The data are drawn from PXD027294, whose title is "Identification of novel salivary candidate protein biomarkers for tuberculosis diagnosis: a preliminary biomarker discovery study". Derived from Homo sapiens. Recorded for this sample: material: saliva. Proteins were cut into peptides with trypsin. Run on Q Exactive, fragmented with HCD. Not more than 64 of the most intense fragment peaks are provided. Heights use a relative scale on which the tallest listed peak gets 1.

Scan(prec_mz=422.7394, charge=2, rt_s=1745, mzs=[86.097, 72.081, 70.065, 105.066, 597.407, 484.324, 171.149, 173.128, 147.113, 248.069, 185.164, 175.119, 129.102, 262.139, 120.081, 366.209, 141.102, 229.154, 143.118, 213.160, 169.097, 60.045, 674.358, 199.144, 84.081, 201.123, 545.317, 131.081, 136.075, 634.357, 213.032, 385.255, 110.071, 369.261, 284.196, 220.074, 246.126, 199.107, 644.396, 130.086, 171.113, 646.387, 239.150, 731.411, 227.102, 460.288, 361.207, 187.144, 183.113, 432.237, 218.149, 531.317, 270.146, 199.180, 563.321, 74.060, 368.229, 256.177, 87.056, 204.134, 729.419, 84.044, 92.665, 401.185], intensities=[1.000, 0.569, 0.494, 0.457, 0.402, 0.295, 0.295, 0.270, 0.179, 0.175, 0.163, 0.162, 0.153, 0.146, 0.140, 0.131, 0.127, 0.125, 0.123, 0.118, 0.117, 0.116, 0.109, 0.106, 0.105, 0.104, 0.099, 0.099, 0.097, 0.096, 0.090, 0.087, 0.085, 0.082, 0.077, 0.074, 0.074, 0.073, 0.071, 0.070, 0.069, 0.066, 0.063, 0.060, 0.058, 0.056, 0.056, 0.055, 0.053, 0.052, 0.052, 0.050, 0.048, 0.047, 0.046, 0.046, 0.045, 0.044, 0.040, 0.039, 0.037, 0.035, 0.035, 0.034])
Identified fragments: 229.154 (y2) | 385.255 (y3) | 484.324 (y4) | 597.407 (y5) | 248.069 (b2) | 368.229 (y3-NH3) | 60.045 (a1) | 220.074 (a2) | 369.261 (int. LVR) | 70.065 (imm(P)) | 72.081 (imm(V)) | 86.097 (imm(L/I))
Hits:
- SC[Carbamidomethyl]LVRPL (fairly high)
Modifications: carbamidomethylation on C2
Calculated mass: 843.4637 Da
Intensity explained: 41%
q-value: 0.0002
Species: Homo sapiens
Observed mass: 843.464 Da
Stretches of unproven order: S1-C2, P6-L7